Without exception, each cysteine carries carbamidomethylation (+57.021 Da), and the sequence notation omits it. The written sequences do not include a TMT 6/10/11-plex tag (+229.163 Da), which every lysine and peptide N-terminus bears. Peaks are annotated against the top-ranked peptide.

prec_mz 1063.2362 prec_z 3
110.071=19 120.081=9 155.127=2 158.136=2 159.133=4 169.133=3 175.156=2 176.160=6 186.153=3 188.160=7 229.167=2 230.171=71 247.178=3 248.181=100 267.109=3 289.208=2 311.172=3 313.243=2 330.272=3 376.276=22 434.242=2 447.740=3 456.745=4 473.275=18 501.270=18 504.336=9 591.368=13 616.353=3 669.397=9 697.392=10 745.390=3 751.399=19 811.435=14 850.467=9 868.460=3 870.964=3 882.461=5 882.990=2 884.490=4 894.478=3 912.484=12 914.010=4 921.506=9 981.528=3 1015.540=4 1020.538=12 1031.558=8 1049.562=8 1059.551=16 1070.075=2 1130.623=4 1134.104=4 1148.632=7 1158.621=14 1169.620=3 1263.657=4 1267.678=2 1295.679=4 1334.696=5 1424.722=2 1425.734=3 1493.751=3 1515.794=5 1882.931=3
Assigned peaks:
- y1, 376.276
- y2, 504.336
- y3, 591.368
- y4, 751.399
- y5, 850.467
- y6, 921.506
- y7, 1049.562
- y8, 1148.632
- y9, 1263.657
- y10, 1334.696
- b11++, 870.964
- b14++, 1020.538
- b15++, 1070.075
- b16++, 1134.104
- b17++, 1169.620
- y7-H2O, 1031.558
- y8-H2O, 1130.623
- immonium H, 110.071
- immonium F, 120.081
- tag ion, 230.171
Peptide candidates: {"CKPVN(-nh3)TFVHESLADVQAVCSQK": 0.65}

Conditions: The sample was taken from Mus musculus. Sample details: strain: C3H/10T1/2; material: cell lysate; extract: 4xS1m aptamer RNA pulldown, RNase A eluate. Proteins were digested with trypsin. Peptides were fragmented with HCD and the spectra were recorded on LTQ Orbitrap Elite.